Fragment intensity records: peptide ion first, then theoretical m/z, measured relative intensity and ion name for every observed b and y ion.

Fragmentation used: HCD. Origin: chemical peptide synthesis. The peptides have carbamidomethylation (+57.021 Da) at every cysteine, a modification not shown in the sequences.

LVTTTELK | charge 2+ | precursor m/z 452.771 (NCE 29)
- 692.383 (100) <y6>
- 213.160 (22) <b2>
- 791.451 (14) <y7>
- 260.197 (11) <y2>
- 591.335 (10) <y5>
- 490.287 (8) <y4>
- 147.113 (5) <y1>
- 314.207 (2) <b3>
- 389.239 (2) <y3>

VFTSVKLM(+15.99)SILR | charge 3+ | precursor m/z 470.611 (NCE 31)
- 582.344 (100) <y10^2+>
- 438.770 (38) <y7^2+>
- 748.439 (38) <y6>
- 488.319 (34) <y4>
- 531.821 (34) <y9^2+>
- 655.879 (31) <y11^2+>
- 247.144 (27) <b2>
- 635.354 (22) <y5>
- 876.534 (21) <y7>
- 175.119 (15) <y1>
- 288.203 (5) <y2>
- 975.602 (5) <y8>
- 401.287 (3) <y3>
- 1062.634 (3) <y9>
- 348.192 (2) <b3>

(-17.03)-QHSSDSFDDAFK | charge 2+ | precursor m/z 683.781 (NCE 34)
- 249.098 (100) <b2>
- 336.130 (40) <b3>
- 1118.464 (32) <y10>
- 294.181 (30) <y2>
- 147.113 (26) <y1>
- 538.189 (23) <b5>
- 365.218 (20) <y3>
- 829.373 (20) <y7>
- 1002.344 (20) <b9>
- 1031.432 (19) <y9>
- 480.245 (17) <y4>
- 944.400 (13) <y8>
- 625.221 (12) <b6>
- 595.272 (11) <y5>
- 1073.381 (10) <b10>
- 742.341 (7) <y6>
- 423.162 (6) <b4>
- 887.317 (6) <b8>
- 1220.449 (1) <b11>

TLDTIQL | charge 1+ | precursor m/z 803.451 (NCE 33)
- 431.214 (100) <b4>
- 215.139 (89) <b2>
- 330.166 (66) <b3>
- 260.160 (32) <y2>
- 544.298 (13) <b5>
- 373.245 (7) <y3>
- 672.356 (4) <b6>
- 132.102 (1) <y1>

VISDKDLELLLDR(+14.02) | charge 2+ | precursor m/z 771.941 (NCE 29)
- 772.456 (100) <y6>
- 665.864 (38) <y11^2+>
- 1000.567 (25) <y8>
- 1330.721 (21) <y11>
- 771.425 (18) <b7>
- 722.406 (12) <y12^2+>
- 885.540 (10) <y7>
- 213.160 (8) <b2>
- 564.835 (8) <y9^2+>
- 189.135 (7) <y1>
- 643.414 (7) <y5>
- 622.348 (6) <y10^2+>
- 658.341 (6) <b6>
- 1128.662 (6) <y9>
- 530.330 (5) <y4>
- 1243.689 (5) <y10>
- 417.246 (4) <y3>
- 543.314 (3) <b5>
- 1013.551 (3) <b9>
- 300.192 (2) <b3>
- 304.162 (2) <y2>
- 415.219 (2) <b4>
- 900.467 (2) <b8>
- 1354.746 (2) <b12>

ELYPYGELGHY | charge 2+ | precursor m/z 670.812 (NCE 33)
- 935.426 (100) <y8>
- 243.134 (92) <b2>
- 468.217 (74) <y8^2+>
- 675.310 (63) <y6>
- 838.373 (44) <y7>
- 319.140 (41) <y2>
- 376.162 (37) <y3>
- 489.246 (27) <y4>
- 549.748 (13) <y9^2+>
- 1098.489 (12) <y9>
- 618.288 (8) <y5>
- 182.081 (4) <y1>
- 406.197 (4) <b3>
- 419.690 (2) <y7^2+>
- 723.335 (2) <b6>

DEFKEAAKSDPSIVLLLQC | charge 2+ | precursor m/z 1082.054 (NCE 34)
- 179.048 (100) <y1>
- 1121.511 (55) <b10>
- 307.107 (52) <y2>
- 709.844 (52) <b13^2+>
- 759.378 (49) <b14^2+>
- 720.320 (45) <b6>
- 791.357 (43) <b7>
- 815.920 (40) <b15^2+>
- 245.077 (34) <b2>
- 653.302 (31) <b12^2+>
- 649.283 (30) <b5>
- 1517.748 (28) <b14>
- 392.145 (25) <b3>
- 1418.680 (23) <b13>
- 420.191 (18) <y3>
- 520.240 (18) <b4>
- 1743.916 (18) <b16>
- 919.452 (17) <b8>
- 1006.484 (14) <b9>
- 1305.596 (12) <b12>

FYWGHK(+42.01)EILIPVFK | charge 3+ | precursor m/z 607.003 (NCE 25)
- 754.935 (100) <y12^2+>
- 490.302 (23) <y4>
- 836.466 (21) <y13^2+>
- 661.895 (17) <y11^2+>
- 311.139 (11) <b2>
- 716.471 (11) <y6>
- 633.384 (10) <y10^2+>
- 603.386 (8) <y5>
- 495.727 (5) <b7^2+>
- 552.269 (5) <b8^2+>
- 990.447 (5) <b7>
- 1103.531 (5) <b8>
- 294.181 (4) <y2>
- 829.555 (4) <y7>
- 1216.615 (4) <b9>
- 608.811 (3) <b9^2+>
- 958.597 (3) <y8>
- 431.206 (2) <b6^2+>
- 1128.703 (2) <y9>
- 147.113 (1) <y1>
- 245.655 (1) <y4^2+>
- 564.855 (1) <y9^2+>

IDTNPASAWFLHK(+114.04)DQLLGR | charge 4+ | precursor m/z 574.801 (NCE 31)
- 842.950 (100) <y13^2+>
- 618.332 (63) <y15^3+>
- 926.995 (61) <y15^2+>
- 763.915 (49) <y11^2+>
- 670.875 (47) <y10^2+>
- 444.209 (35) <b4>
- 799.434 (29) <y12^2+>
- 229.118 (28) <b2>
- 878.468 (26) <y14^2+>
- 540.799 (23) <y8^2+>
- 597.341 (23) <y9^2+>
- 345.224 (17) <y3>
- 943.532 (16) <y7>
- 586.367 (12) <y5>
- 1080.591 (12) <y8>
- 701.394 (11) <y6>
- 232.140 (10) <y2>
- 458.309 (9) <y4>
- 330.166 (5) <b3>
- 770.368 (5) <b8>
- 984.016 (5) <y16^2+>
- 1193.675 (5) <y9>
- 175.119 (4) <y1>
- 509.612 (4) <y11^3+>
- 656.346 (3) <y16^3+>
- 1340.743 (3) <y10>
- 472.270 (2) <y7^2+>
- 351.201 (1) <y6^2+>
- 562.302 (1) <y13^3+>

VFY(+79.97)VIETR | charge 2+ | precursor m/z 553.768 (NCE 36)
- 860.391 (100) <y6>
- 617.362 (67) <y5>
- 276.167 (58) <y2>
- 490.174 (46) <b3>
- 518.293 (43) <y4>
- 405.209 (32) <y3>
- 1007.460 (30) <y7>
- 247.144 (23) <b2>
- 504.234 (21) <y7^2+>
- 175.119 (18) <y1>
- 589.242 (4) <b4>

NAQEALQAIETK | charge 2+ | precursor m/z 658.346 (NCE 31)
- 1002.547 (100) <y9>
- 873.504 (92) <y8>
- 802.467 (68) <y7>
- 561.324 (63) <y5>
- 689.383 (59) <y6>
- 314.146 (58) <b3>
- 377.203 (46) <y3>
- 248.160 (45) <y2>
- 186.087 (44) <b2>
- 490.287 (37) <y4>
- 1130.605 (36) <y10>
- 443.188 (19) <b4>
- 147.113 (15) <y1>
- 627.310 (10) <b6>
- 514.226 (9) <b5>
- 826.405 (6) <b8>
- 565.806 (5) <y10^2+>
- 345.195 (2) <y6^2+>
- 401.737 (2) <y7^2+>
- 939.489 (2) <b9>